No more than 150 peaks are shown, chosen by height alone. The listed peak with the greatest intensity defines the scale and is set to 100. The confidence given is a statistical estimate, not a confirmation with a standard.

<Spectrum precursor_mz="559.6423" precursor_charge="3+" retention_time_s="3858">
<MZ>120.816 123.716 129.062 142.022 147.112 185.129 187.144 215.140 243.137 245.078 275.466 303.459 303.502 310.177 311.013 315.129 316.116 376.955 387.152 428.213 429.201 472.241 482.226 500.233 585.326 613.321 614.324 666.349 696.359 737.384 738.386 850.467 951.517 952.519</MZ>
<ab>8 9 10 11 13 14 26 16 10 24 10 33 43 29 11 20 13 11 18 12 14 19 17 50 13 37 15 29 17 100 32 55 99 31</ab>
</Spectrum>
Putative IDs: {"IAADELITLANELYK": 0.99}
Modifications: none
Chemical formula: C76H125N17O25
Calculated mass: 1675.9033 Da
Precursor error: +1.1 ppm
Backbone bonds with an ion: 9 of 14
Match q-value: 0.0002
From protein: Methylthioribose-1-phosphate isomerase (CG11334, Q9V9X4)
Residues: 97-111
Order not fixed by the main ion series: I1-A2, A3-E5, N11-L13
Explained peaks: 147.112 (y1) | 310.177 (y2) | 666.349 (y5) | 737.384 (y6) | 850.467 (y7) | 951.517 (y8) | 185.129 (b2) | 500.233 (b5) | 613.321 (b6) | 482.226 (b5-H2O) | 472.241 (a5) | 585.326 (a6) | 187.144 (int(IT-CO)) | 215.140 (int(IT)) | 243.137 (int(EL)) | 245.078 (int(DE)) | 315.129 (int(ANE)) | 316.116 (int(ADE)) | 387.152 (int(AADE)) | 428.213 (int(LANE)) | 429.201 (int(ADEL)) | 614.324 (b6 isotope) | 738.386 (y6 isotope) | 952.519 (y8 isotope)

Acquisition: The sample originates from Drosophila melanogaster. Sample conditions: material: cultured cells; medium: Schneider's Drosophila medium; time: 48 h. Digestion was done with trypsin. How were the spectra acquired? On Q Exactive HF, using HCD.